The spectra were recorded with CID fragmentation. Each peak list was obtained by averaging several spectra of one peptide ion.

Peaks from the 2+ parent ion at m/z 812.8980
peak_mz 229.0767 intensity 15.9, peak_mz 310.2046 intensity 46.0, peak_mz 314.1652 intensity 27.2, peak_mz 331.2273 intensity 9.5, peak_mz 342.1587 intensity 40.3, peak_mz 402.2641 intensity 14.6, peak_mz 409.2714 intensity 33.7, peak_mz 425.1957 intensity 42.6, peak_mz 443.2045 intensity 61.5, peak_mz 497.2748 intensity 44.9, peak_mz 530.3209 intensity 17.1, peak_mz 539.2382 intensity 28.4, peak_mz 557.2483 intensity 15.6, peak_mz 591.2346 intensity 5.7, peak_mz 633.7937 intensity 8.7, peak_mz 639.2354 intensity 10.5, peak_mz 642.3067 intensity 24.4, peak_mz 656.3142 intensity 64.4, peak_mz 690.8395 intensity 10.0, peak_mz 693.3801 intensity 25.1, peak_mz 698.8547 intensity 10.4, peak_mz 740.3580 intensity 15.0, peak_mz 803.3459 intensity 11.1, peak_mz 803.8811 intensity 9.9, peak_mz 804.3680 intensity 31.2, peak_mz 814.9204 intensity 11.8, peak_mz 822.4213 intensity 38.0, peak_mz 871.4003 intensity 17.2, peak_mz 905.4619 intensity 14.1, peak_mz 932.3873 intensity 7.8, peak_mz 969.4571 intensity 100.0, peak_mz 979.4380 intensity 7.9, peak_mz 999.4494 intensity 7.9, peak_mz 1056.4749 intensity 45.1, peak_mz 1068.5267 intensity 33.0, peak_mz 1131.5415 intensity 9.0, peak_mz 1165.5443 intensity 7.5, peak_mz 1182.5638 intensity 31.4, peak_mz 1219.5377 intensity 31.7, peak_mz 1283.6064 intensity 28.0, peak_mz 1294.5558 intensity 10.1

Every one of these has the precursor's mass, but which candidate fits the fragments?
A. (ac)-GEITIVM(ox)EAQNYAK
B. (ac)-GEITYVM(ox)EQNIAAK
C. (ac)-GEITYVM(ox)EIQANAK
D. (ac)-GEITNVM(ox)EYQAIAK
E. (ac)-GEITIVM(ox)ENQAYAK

D; (ac)-GEITNVM(ox)EYQAIAK.

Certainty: high, 99%
Peak annotations: {"b2": 229.0767, "a3": 314.1652, "y3": 331.2273, "b3": 342.1587, "y4": 402.2641, "b4-H2O": 425.1957, "b4": 443.2045, "y5": 530.3209, "b5-H2O": 539.2382, "b5": 557.2483, "y11-NH3++": 633.7937, "y11++": 642.3067, "b6": 656.3142, "y6": 693.3801, "y12++": 698.8547, "b7": 803.3459, "precursor-H2O++": 803.8811, "precursor-NH3++": 804.3680, "y7": 822.4213, "y8-CH4SO": 905.4619, "b8": 932.3873, "y8": 969.4571, "y9": 1068.5267, "y10-NH3": 1165.5443, "y10": 1182.5638, "y11": 1283.6064}